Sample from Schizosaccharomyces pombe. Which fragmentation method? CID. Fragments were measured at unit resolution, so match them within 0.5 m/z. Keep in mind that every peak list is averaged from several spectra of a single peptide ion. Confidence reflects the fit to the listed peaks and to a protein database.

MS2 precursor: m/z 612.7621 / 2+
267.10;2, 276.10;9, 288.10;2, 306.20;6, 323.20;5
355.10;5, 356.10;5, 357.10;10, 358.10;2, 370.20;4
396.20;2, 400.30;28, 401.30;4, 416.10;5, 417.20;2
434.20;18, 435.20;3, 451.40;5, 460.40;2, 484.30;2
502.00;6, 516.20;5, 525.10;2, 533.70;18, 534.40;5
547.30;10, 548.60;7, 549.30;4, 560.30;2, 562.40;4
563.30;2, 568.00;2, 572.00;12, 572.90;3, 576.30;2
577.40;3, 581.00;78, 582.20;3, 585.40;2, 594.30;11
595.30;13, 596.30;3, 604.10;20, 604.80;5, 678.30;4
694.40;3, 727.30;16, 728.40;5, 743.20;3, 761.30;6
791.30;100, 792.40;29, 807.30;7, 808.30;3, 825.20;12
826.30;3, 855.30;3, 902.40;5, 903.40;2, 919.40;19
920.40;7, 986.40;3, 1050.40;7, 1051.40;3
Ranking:
1) TGM(+15.99)QPM(+15.99)M(+15.99)PQR (high, 99%)
Intensity explained: 54%
Protein match: Actin cytoskeleton-regulatory complex protein pan1 (pan1, Q10172)
Organism: Schizosaccharomyces pombe
Peak identities: b3-H2O+ = 288.10, b3+ = 306.20, y3+ = 400.30, y3+ isotope = 401.30, b4-H2O+ = 416.10, b4+ = 434.20, b4+ isotope = 435.20, y8++ = 533.70, y4+ = 547.30, prec-H2O++ = 604.10, b6+ = 678.30, y5+ = 694.40, y6+ = 791.30, y6+ isotope = 792.40, b7-H2O+ = 807.30, b7+ = 825.20, b7+ isotope = 826.30, y7-NH3+ = 902.40, y7-NH3+ isotope = 903.40, y7+ = 919.40, y7+ isotope = 920.40, b9+ = 1050.40, b9+ isotope = 1051.40